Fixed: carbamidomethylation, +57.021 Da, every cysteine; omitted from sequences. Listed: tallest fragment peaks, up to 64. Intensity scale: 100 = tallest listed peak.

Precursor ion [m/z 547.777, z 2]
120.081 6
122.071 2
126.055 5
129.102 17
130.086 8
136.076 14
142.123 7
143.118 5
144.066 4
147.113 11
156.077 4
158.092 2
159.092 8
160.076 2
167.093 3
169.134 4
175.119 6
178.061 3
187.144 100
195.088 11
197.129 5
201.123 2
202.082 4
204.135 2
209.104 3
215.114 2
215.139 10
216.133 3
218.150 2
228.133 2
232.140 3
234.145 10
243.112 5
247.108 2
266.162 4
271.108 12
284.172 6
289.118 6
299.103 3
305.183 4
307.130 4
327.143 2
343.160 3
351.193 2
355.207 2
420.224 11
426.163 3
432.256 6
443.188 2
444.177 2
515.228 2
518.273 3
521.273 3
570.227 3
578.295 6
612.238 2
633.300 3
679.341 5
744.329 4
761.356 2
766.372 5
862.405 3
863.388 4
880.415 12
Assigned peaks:
m/z 147.113: y(1) +K
m/z 234.145: y(2) +S
m/z 420.224: y(3) +W
m/z 521.273: y(4) +T
m/z 578.295: y(5) +G
m/z 679.341: y(6) +T
m/z 766.372: y(7) +S
m/z 880.415: y(8) +N
m/z 215.139: b(2) +TI
m/z 129.102: y(1)-H2O
m/z 130.086: y(1)-NH3
m/z 216.133: y(2)-H2O
m/z 862.405: y(8)-H2O
m/z 863.388: y(8)-NH3
m/z 197.129: b(2)-H2O
m/z 187.144: a(2)
m/z 202.082: internal NS
m/z 228.133: internal IN
m/z 159.092: Imm-W
Suggested sequence: TINSTGTWSK (99%)
Molecular formula: C47H75N13O17
Monoisotopic mass: 1093.5404 Da
Share of listed intensity explained: 56%
Bond coverage: 8 of 9
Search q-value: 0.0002
From protein: 40-residue YVTN family beta-propeller (TDE_1227, Q73NC8)
Taxon: Treponema denticola

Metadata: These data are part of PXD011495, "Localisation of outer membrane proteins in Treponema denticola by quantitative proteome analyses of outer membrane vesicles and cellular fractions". The sample was taken from Treponema denticola ATCC 35405. Sample details: strain: ATCC 35405. Peptides were produced with trypsin as the protease. Run on Q Exactive.